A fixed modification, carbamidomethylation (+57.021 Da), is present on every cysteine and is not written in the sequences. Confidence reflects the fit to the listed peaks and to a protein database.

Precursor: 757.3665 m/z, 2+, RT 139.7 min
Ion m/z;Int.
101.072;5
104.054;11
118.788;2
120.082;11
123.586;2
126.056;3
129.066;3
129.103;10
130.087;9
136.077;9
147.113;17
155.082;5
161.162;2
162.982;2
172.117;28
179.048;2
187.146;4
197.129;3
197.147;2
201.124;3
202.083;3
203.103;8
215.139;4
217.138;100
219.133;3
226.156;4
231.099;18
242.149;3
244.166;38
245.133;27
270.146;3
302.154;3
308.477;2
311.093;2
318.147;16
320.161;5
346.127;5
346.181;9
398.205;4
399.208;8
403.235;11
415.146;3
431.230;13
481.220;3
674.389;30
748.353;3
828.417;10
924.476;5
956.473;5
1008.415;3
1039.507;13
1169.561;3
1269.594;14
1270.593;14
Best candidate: MITEDSYPGYIPK 99%
Modifications: none; Chemical formula: C69H104N14O22S; Calculated mass: 1512.7170 Da; Mass error: +0.9 ppm; Explained intensity: 73%; Protein: Cell migration-inducing and hyaluronan-binding protein (CEMIP, Q8WUJ3); Protein's organism: Homo sapiens; Neutral mass: 1512.718 Da; Residues whose order the peaks leave open: M1-I2, S6-Y7, P8-I11
Annotation:
104.054 → M immonium
129.103 → y1-H2O
130.087 → y1-NH3
136.077 → Y immonium
147.113 → y1
155.082 → internal-PG
187.146 → internal-IT-CO
197.129 → internal-IT-H2O
203.103 → internal-TE-CO
215.139 → internal-IT
217.138 → a2
226.156 → y2-H2O
231.099 → internal-TE
244.166 → y2
245.133 → b2
318.147 → internal-YPG
346.127 → internal-TED
346.181 → b3
431.230 → internal-PGYI
674.389 → y6
924.476 → y8
1039.507 → y9
1269.594 → y11
1270.593 → y11 isotope

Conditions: Sample organism: Homo sapiens. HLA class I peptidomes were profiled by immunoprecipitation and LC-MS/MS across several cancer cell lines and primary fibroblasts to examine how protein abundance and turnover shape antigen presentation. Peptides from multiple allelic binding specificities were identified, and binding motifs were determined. Recorded for this sample: material: cells; extract: HLA class I bound peptides (immunoprecipitation); fraction: SCX fraction 1. The data were collected using HCD fragmentation.